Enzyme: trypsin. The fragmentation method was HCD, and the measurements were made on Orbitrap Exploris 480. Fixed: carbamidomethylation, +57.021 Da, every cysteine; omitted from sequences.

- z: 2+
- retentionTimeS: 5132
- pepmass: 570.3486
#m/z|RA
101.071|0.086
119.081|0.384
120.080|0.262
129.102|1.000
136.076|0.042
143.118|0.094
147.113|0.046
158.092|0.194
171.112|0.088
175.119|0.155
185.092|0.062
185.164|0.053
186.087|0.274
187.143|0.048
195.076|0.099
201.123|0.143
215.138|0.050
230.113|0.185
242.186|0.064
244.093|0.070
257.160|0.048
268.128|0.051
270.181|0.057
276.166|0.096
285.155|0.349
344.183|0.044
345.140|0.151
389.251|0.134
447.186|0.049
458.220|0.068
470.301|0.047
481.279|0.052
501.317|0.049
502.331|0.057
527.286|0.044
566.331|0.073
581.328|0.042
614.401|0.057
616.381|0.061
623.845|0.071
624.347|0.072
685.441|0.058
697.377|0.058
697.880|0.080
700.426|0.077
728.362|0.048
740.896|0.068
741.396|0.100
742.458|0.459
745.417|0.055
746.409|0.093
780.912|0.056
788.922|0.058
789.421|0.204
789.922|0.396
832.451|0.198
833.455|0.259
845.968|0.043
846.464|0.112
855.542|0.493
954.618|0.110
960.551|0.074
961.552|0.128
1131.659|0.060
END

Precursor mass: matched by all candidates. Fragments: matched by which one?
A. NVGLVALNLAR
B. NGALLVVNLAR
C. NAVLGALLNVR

C.

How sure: 99%
Fragment ions: 158.092 [a2+]; 175.119 [y1+]; 186.087 [b2+]; 257.160 [a3+]; 268.128 [b3-NH3+]; 270.181 [int VLG]; 285.155 [b3+]; 501.317 [y4+]; 614.401 [y5+]; 685.441 [y6+]; 742.458 [y7+]; 855.542 [y8+]; 954.618 [y9+]
Probable co-eluting peptide: TQDIKLPSFDGLKSENIITR/4 at m/z 569.56, with 230.113 [b2+]; 276.166 [y2+]; 345.140 [b3+]; 389.251 [y3+]; 616.381 [y5+]; 745.417 [y6+]; 832.451 [y7+]; 960.551 [y8+]